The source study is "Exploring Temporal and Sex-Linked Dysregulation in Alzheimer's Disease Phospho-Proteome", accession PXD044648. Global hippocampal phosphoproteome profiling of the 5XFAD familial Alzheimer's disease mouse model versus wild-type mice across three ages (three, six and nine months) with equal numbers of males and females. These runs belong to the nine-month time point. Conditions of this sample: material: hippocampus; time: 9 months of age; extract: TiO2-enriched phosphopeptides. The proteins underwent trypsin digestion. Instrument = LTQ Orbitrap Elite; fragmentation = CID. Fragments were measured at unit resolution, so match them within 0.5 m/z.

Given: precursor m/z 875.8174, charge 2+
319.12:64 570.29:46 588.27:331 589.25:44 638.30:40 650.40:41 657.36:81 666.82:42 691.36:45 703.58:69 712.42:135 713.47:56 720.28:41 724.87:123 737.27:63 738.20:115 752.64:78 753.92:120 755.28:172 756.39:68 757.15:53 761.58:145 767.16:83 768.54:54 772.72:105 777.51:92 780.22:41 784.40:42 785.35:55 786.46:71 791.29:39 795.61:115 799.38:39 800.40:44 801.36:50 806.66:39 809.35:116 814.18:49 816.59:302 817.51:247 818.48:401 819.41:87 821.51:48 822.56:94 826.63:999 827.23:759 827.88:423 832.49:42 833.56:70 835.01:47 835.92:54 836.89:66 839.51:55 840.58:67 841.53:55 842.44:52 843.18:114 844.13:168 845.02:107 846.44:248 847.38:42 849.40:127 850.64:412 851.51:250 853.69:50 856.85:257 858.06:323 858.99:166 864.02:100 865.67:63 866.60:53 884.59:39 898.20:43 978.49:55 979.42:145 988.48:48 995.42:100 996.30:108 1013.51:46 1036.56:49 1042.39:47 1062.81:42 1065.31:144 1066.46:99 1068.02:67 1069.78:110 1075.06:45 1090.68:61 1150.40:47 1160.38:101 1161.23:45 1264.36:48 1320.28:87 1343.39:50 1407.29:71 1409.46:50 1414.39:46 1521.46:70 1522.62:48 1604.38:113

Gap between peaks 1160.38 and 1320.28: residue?
A gap of 159.90 fits cysteine (C) with carbamidomethylation, residue mass 160.03.

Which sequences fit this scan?
- TQNSC[Carbamidomethyl]M[Oxidation]EES[Phospho]PTAGDK 98%

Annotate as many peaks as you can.
319.12 [y3], 570.29 [y6-H2O], 588.27 [y6], 589.25 [y6 13C], 657.36 [y7-H3PO4], 712.42 [y13-H3PO4²⁺], 720.28 [b6-H2O], 737.27 [y7-H2O], 738.20 [b6], 755.28 [y7], 756.39 [y7 13C], 761.58 [y13²⁺], 786.46 [y8-H3PO4], 826.63 [parent-H3PO4²⁺], 849.40 [b7-H2O], 979.42 [b8-NH3], 995.42 [y9-H2O], 996.30 [b8], 1065.31 [b9-H3PO4], 1066.46 [b9-H3PO4 13C], 1160.38 [y10], 1161.23 [y10 13C], 1320.28 [y11], 1343.39 [b11-H2O], 1414.39 [b12-H2O], 1521.46 [y13], 1522.62 [y13 13C], 1604.38 [b14]

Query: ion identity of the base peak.
What appears at m/z 826.63 is parent-H3PO4²⁺, namely the whole peptide after loss of phosphoric acid.